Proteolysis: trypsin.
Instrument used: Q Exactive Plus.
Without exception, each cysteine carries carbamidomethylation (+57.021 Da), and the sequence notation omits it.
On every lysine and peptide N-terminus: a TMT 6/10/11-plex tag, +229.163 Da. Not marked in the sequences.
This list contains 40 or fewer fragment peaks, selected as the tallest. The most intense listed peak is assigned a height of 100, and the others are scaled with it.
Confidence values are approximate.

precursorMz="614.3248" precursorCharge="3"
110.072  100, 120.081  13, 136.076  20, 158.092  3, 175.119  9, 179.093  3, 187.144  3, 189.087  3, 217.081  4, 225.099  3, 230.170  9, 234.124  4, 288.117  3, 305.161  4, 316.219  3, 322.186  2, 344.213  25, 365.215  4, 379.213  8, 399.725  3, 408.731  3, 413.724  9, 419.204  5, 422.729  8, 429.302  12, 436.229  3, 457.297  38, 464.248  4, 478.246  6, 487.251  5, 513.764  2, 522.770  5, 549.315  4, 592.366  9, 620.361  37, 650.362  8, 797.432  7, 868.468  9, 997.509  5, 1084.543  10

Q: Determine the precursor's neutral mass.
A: Using (m/z − 1.00728) × 3, the mass is 1839.953 Da.

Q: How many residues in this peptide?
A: It contains 13 residues.

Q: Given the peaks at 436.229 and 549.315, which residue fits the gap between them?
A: The residue mass of leucine or isoleucine (L/I) is 113.084, which matches the gap of 113.086.

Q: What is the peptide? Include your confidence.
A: NLYHSEAFTINFR, high

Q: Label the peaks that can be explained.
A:
  175.119 y1
  322.186 y2
  436.229 y3
  549.315 y4
  650.362 y5
  797.432 y6
  868.468 y7
  997.509 y8
  1084.543 y9
  344.213 b1
  457.297 b2
  620.361 b3
  379.213 b4²⁺
  422.729 b5²⁺
  487.251 b6²⁺
  522.770 b7²⁺
  158.092 y1-NH3
  305.161 y2-NH3
  419.204 y3-NH3
  413.724 b5-H2O²⁺
  478.246 b6-H2O²⁺
  513.764 b7-H2O²⁺
  316.219 a1
  429.302 a2
  592.366 a3
  189.087 internal SE-CO
  217.081 internal SE
  225.099 internal HS
  288.117 internal SEA
  110.072 imm(H)
  120.081 imm(F)
  136.076 imm(Y)
  230.170 whole tag

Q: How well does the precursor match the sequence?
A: +3.0 ppm, based on a calculated m/z of 614.3230.

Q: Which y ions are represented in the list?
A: y1, y2, y3, y4, y5, y6, y7, y8 and y9.

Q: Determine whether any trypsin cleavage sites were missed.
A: None were missed.

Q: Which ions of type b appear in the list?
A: b1, b2, b3, b4, b5, b6 and b7.